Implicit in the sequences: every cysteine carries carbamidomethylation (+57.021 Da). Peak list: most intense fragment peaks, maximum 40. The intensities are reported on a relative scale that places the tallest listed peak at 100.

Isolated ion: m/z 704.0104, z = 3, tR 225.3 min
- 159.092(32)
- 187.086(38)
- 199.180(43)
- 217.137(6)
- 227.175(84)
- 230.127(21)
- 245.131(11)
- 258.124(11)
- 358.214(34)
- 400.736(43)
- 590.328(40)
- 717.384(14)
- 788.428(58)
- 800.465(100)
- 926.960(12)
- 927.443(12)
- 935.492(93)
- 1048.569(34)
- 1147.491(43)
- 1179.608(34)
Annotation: 590.33 is y(5); 800.47 is y(7) +PL; 400.74 is y(7)(2+); 926.96 is y(17)(2+); 258.12 is b(2) +AW; 1147.49 is b(11); 230.13 is a(2); 159.09 is Imm-W
Leading candidate: AWGFFHGESGAYPLSGWLK, 60%
Neutral mass: 2109.009 Da
Probably mixed in: LLMLFAQDVLSR [z=2] - 227.18 is b(2); 358.21 is b(3); 717.38 is y(6); 788.43 is y(7); 935.49 is y(8); 1048.57 is y(9)

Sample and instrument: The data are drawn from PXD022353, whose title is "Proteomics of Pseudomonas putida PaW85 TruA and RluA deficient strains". The biological source of the sample is Pseudomonas putida KT2440. Sample conditions: strain: PaW85 (KT2440 isogenic); material: whole cells; genotype: rluA deletion; medium: M9 glucose + casamino acids; time: mid-log phase. Proteins were cut into peptides with trypsin. Mass spectrometer used: LTQ Orbitrap XL.